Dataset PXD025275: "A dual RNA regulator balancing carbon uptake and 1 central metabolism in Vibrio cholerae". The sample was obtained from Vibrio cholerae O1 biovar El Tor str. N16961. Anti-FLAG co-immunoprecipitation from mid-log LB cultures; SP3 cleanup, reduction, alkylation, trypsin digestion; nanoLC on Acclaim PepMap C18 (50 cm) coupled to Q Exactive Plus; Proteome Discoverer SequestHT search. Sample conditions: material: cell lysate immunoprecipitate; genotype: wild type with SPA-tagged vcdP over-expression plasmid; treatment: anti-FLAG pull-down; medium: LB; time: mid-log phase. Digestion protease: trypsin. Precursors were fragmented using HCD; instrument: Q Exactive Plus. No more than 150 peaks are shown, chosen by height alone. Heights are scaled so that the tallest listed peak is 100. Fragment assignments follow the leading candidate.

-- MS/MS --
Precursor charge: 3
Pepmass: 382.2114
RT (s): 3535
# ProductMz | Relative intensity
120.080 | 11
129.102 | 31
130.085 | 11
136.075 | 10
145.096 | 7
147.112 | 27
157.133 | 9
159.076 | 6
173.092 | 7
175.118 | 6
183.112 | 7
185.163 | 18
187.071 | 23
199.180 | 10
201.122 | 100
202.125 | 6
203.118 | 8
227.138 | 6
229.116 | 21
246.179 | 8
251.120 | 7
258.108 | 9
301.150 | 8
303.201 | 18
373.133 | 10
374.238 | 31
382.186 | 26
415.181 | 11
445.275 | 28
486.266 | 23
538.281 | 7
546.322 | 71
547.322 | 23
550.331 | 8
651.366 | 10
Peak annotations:
201.122  a2
546.322  y6
129.102  y1-H2O
374.238  y4
445.275  y5
147.112  y1
547.322  y6 iso1
187.071  internal AD
229.116  b2
303.201  y3
130.085  y1-NH3
415.181  b4
258.108  internal ADA
301.150  internal TAAG
246.179  y2
173.092  internal TA
145.096  internal TA-CO
159.076  internal AD-CO
202.125  a2 iso1
Best candidate: DIADAITAAGVK
P(correct): 0.99
Not ruled out: none
Monoisotopic mass: 1143.6136 Da
Cleavages seen: 8 of 11
Source protein: Large ribosomal subunit protein bL9 (rplI, Q9KUY9)
Protein positions: 98-109
Neutral mass: 1143.612 Da
Order not fixed by the main ion series: D1-I2, A3-D4, A5-I6